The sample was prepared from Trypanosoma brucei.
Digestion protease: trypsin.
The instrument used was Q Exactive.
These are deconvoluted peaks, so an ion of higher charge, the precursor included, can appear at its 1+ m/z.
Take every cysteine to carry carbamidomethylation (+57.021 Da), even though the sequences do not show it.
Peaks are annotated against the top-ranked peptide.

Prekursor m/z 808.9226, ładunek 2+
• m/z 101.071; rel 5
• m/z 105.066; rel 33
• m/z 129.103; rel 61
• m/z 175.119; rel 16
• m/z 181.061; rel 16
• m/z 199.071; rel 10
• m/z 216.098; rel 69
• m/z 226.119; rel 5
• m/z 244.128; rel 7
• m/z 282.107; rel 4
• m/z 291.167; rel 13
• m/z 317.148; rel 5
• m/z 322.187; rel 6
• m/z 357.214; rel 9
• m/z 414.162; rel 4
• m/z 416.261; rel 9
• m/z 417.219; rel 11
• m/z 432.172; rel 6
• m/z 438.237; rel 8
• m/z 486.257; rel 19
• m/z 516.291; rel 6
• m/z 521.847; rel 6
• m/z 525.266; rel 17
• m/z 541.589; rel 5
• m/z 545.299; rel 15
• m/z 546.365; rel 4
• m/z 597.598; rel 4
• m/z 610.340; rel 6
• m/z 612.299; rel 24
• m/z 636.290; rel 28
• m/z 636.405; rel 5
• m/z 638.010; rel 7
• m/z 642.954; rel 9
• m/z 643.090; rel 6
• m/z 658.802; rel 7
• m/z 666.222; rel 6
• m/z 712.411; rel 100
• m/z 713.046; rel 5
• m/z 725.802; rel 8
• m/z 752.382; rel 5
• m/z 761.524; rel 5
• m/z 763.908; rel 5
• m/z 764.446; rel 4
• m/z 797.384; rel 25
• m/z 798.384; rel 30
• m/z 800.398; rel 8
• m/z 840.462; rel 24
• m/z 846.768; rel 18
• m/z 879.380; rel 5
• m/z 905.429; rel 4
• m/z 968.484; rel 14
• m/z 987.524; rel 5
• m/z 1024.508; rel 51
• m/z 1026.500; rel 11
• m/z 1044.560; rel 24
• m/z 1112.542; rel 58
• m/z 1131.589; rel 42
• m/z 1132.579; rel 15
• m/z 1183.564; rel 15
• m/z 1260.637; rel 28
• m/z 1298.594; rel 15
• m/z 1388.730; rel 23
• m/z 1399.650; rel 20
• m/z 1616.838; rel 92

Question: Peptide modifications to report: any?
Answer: No modification to report.

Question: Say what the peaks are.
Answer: y(1) 175.119, y(3) 417.219, y(4) 516.291, y(6) 712.411, y(7) 840.462, y(9) 1044.560, y(10) 1131.589, y(11) 1260.637, y(12) 1388.730, y(13)^2 752.382, b(3) 357.214, b(4) 486.257, b(8) 905.429, b(6)-H2O 612.299, precursor 1616.838, Imm-Q 101.071

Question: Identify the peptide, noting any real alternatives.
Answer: IDKESGFQPVVNQR
Posterior probability: 0.99

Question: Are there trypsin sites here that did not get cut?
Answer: The number of missed sites is 1: after K3.

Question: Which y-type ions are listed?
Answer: y1, y3, y4, y6, y7, y9, y10, y11, y12 and y13.

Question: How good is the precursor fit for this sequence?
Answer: Theoretical m/z = 808.9232, thus error = -0.7 ppm.

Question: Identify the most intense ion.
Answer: You are looking at y(6) at m/z 712.411, which corresponds to the last 6 residues (PVVNQR), charge 1+.